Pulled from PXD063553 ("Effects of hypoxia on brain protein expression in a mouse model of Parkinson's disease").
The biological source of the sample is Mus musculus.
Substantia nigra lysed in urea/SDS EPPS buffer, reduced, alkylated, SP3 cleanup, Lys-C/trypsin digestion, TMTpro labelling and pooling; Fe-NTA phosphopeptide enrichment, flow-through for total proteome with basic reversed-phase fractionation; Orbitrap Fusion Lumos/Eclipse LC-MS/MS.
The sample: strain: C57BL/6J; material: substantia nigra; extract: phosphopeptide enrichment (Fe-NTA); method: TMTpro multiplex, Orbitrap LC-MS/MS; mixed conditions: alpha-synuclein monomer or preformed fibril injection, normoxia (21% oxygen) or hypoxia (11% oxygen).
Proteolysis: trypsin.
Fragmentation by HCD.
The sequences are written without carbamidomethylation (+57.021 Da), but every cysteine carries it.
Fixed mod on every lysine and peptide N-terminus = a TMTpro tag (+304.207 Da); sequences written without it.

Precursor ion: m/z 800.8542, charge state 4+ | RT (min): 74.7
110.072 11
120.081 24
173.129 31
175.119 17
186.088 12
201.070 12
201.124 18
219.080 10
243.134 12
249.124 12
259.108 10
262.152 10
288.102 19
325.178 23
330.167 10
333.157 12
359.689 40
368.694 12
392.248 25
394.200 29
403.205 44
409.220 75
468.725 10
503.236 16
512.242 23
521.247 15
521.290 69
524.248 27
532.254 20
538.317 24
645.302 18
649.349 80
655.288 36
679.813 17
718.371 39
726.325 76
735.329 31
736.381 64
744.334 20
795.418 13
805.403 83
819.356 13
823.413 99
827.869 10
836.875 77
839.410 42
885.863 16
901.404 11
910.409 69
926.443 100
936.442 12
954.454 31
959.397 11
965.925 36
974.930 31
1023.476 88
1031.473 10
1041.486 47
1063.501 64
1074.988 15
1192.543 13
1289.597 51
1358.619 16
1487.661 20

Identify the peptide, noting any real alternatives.
SEQSSMSIEFGQES(+79.97)PEHSLAMDFSR - 0.99

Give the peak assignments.
110.07 (Imm-H) | 120.08 (Imm-F) | 173.13 (SI-CO internal) | 175.12 (y_1) | 186.09 (GQ internal) | 201.07 (SM-H2O internal) | 201.12 (SI internal) | 219.08 (SM internal) | 243.13 (IE internal) | 262.15 (y_2) | 330.17 (SIE internal) | 333.16 (FGQ internal) | 392.25 (b_1) | 409.22 (y_3) | 521.29 (b_2) | 524.25 (y_4) | 532.25 (y_9++) | 645.30 (y_11++) | 649.35 (b_3) | 655.29 (y_5) | 679.81 (y_12-H3PO4++) | 718.37 (b_4-H2O) | 726.33 (y_6) | 736.38 (b_4) | 744.33 (y_13-H3PO4++) | 795.42 (a_5) | 805.40 (b_5-H2O) | 823.41 (b_5) | 836.88 (y_15-H3PO4++) | 839.41 (y_7) | 885.86 (y_15++) | 910.41 (y_16-H3PO4++) | 926.44 (y_8) | 936.44 (b_6-H2O) | 954.45 (b_6) | 959.40 (y_16++) | 974.93 (y_17-H3PO4++) | 1023.48 (b_7-H2O) | 1031.47 (y_18-H3PO4++) | 1041.49 (b_7) | 1063.50 (y_9) | 1074.99 (y_19-H3PO4++) | 1192.54 (y_10) | 1289.60 (y_11) | 1358.62 (y_12-H3PO4) | 1487.66 (y_13-H3PO4)

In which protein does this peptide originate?
Microtubule-associated protein 1B (Map1b, P14873), residues 1636 to 1660.

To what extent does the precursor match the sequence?
Calculated m/z 800.8523 implies an error of +2.4 ppm.

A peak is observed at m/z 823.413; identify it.
At m/z 823.413: b_5, corresponding to the first 5 residues (SEQSS), charge 1+.